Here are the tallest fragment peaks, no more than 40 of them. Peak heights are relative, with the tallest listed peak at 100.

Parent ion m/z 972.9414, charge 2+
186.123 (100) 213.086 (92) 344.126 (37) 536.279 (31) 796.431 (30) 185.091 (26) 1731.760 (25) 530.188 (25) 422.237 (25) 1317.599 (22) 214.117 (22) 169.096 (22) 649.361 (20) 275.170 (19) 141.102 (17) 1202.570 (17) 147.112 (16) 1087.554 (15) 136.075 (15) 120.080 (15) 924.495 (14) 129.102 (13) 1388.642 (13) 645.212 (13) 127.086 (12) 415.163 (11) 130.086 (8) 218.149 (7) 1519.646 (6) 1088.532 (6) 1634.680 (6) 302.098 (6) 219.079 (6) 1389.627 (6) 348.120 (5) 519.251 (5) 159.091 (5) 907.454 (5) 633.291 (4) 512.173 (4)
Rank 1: NVPDMADDYQFLNFGAK
Estimated confidence: 99%
Modifications: none
Chemical formula: C87H125N21O28S
Calculated mass: 1943.8724 Da
Precursor error: -2.1 ppm
Share of listed intensity explained: 87%
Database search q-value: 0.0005
Precursor neutral mass: 1943.868 Da
Annotated peaks: 120.080 is imm. F; 129.102 is y1-H2O; 130.086 is y1-NH3; 136.075 is imm. Y; 147.112 is y1; 185.091 is internal-PD-CO; 186.123 is a2; 213.086 is internal-PD; 214.117 is b2; 218.149 is y2; 275.170 is y3; 302.098 is internal-ADD; 344.126 is internal-PDM; 415.163 is internal-PDMA; 422.237 is y4; 519.251 is y5-NH3; 530.188 is internal-PDMAD; 536.279 is y5; 645.212 is internal-PDMADD; 649.361 is y6; 796.431 is y7; 907.454 is y8-NH3; 924.495 is y8; 1087.554 is y9; 1202.570 is y10; 1317.599 is y11; 1388.642 is y12; 1731.760 is y15

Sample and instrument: The digestion used trypsin. Instrument: Q Exactive. Peaks come from MaxQuant's processed lists, in which most multiply charged fragments are given as 1+.